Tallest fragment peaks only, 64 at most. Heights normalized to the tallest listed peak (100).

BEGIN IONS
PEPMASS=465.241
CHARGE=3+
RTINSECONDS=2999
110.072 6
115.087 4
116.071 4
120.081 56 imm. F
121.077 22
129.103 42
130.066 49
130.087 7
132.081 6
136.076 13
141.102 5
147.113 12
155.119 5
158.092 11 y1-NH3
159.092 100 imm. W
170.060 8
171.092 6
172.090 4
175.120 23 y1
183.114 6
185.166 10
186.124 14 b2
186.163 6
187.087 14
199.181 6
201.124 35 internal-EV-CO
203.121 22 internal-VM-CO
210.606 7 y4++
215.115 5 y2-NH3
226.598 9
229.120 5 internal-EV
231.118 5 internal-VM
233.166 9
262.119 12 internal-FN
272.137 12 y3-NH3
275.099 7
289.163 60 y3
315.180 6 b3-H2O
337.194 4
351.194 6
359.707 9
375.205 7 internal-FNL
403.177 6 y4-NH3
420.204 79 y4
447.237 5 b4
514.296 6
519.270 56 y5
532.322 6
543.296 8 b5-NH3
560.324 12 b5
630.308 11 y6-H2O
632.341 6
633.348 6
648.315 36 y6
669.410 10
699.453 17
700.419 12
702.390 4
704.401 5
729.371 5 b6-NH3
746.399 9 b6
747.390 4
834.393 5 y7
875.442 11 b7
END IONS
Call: GKFNLWEVMGGR
Chance of being right: 0.99
Alternatives: none
Explained intensity: 64%
Backbone bonds with an ion: 8 of 11
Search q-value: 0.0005
Peptide ends: one end was not made by the enzyme

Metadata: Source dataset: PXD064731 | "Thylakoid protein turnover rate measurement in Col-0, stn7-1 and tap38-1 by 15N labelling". The analysed material came from Arabidopsis thaliana. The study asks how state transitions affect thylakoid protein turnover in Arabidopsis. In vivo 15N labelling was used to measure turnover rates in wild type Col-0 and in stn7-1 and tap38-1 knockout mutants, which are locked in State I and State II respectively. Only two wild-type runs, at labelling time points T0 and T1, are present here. Sample details: strain: Col-0; genotype: wild type; treatment: 15N metabolic labelling. For digestion, trypsin was used. Instrument and fragmentation method: Orbitrap Exploris 240, HCD.